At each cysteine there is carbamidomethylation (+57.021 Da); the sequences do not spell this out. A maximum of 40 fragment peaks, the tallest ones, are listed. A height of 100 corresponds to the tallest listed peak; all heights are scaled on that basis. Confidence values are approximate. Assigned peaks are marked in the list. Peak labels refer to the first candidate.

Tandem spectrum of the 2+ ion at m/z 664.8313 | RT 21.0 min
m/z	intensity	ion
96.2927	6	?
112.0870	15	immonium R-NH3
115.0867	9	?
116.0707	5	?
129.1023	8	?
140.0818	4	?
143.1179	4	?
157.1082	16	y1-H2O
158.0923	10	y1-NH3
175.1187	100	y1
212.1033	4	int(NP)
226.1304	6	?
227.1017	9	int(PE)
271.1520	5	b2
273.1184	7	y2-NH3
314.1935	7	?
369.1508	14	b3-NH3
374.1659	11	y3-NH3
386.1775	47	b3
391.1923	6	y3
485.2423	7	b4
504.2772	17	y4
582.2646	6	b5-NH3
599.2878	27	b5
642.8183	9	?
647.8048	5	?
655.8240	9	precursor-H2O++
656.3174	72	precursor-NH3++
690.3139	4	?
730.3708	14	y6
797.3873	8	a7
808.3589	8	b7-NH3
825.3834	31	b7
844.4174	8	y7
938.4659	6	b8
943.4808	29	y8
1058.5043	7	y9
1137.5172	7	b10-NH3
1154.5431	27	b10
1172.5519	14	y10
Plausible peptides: {"RNDVNPEITDR": 0.99}
Modifications: none; Elemental formula: C53H89N19O21; Matched intensity: 89%; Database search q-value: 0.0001; Stretches of unproven order: P6-E7, T9-D10

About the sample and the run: Sample: Escherichia coli. Enzyme used for proteolysis: trypsin. Mass spectrometer: Q Exactive. Fragmentation method: HCD.